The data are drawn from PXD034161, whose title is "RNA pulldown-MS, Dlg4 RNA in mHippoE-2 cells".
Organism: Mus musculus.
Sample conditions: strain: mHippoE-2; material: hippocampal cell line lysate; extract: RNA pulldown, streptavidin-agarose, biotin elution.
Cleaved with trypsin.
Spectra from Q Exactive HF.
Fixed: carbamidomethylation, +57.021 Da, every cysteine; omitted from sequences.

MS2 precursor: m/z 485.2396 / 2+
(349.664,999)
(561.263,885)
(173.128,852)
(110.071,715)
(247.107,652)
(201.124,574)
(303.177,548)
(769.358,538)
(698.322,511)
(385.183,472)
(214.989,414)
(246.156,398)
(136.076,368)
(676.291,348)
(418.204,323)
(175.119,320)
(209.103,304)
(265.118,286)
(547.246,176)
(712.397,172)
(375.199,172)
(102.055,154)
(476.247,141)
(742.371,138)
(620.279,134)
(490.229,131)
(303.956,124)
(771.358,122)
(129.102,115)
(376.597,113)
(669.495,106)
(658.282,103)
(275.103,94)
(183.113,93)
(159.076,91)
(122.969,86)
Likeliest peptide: SLAHADEAR
Conf.: 0.99
Other possibilities: none found
Modified residues: none | Explained intensity: 60% | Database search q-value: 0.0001 | Protein match: Unconventional myosin-XVIIIa (Myo18a, Q9JMH9) | Observed mass: 968.465 Da | Order not fixed by the main ion series: S1-L2
Identified fragments: 102.06 imm. E; 110.07 imm. H; 173.13 a2; 175.12 y1; 183.11 b2-H2O; 201.12 b2; 209.10 int AH; 246.16 y2; 349.66 y6^2+; 375.20 y3; 385.18 y7^2+; 490.23 y4; 561.26 y5; 698.32 y6; 769.36 y7